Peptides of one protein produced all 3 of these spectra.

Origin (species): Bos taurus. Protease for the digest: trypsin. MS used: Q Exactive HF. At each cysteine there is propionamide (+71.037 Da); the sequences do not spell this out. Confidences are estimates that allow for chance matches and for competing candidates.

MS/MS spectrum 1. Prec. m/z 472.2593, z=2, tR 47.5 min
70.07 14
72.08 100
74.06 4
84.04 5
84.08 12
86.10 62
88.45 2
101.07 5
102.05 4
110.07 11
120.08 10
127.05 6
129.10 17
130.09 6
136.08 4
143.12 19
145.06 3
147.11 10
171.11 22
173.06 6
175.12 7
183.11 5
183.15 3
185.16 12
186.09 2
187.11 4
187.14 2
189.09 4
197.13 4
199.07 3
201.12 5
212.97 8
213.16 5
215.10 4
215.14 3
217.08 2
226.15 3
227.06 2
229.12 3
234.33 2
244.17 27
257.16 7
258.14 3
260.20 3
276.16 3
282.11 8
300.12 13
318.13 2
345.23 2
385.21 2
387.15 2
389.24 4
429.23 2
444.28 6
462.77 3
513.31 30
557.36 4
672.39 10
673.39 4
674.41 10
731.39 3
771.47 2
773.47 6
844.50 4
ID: GDVDISLPK
How sure: very high
Next best: n/a
Identified fragments:
imm V 72.08
imm L/I 86.10
y2 244.17
y1-H2O 129.10
imm P 70.07
imm K-NH3 84.08
y6 672.39
y1 147.11
b2 173.06
y4 444.28
y1-NH3 130.09
internal IS-H2O 183.11
internal IS 201.12
internal DV-CO 187.11
internal DV 215.10
y5 557.36
y2-H2O 226.15
a2 145.06
internal DI 229.12
y7 771.47
b4 387.15

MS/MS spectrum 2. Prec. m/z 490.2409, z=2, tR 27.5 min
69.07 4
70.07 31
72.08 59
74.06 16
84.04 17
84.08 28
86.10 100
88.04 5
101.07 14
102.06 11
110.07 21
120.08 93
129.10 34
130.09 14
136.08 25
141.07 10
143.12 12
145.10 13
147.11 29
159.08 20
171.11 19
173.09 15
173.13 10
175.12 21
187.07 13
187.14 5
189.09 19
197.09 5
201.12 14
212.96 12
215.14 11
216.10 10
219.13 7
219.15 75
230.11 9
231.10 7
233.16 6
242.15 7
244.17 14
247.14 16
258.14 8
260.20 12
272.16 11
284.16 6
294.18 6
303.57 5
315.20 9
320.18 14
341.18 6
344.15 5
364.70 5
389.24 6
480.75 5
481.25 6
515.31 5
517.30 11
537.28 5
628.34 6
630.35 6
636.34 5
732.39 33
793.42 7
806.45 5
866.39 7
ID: GEYDVTAPK
How sure: very high
Next best: n/a
Identified fragments:
imm V 72.08
y1-H2O 129.10
imm P 70.07
y1 147.11
imm K-NH3 84.08
imm Y 136.08
a2 159.08
imm E-H2O 84.04
imm T 74.06
y1-NH3 130.09
y2 244.17
b2 187.07
internal VTA 272.16
imm E 102.06
y3 315.20
y7 793.42
y6 630.35
y5 515.31
imm D 88.04

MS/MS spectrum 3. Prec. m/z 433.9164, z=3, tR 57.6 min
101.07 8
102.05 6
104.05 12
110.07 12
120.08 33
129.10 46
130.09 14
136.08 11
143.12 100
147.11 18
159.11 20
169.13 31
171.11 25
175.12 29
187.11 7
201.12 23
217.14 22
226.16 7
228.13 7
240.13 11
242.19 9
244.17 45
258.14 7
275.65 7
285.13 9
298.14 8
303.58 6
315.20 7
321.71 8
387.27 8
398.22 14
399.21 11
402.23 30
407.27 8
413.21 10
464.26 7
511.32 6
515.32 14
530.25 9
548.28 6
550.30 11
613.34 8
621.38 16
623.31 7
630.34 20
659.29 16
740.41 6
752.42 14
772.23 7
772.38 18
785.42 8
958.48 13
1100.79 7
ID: LKMPSLDISAPK
How sure: very high
Next best: n/a
Identified fragments:
y1-H2O 129.10
y2 244.17
y4 402.23
y6 630.34
y1 147.11
y1-NH3 130.09
y5 515.32
imm M 104.05
internal PSLD 413.21
b2 242.19
b7 785.42
y3 315.20
y2-H2O 226.16
y9 2+ 464.26
Looks chimeric with: GIGISVLEMSHR, 3+, precursor 433.57. Ions: b2 171.11, y1 175.12, b3 228.13, y3 399.21, y4 530.25, y5 659.29, y6 772.38

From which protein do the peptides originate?
AHNAK nucleoprotein (AHNAK, A0A3Q1NE82).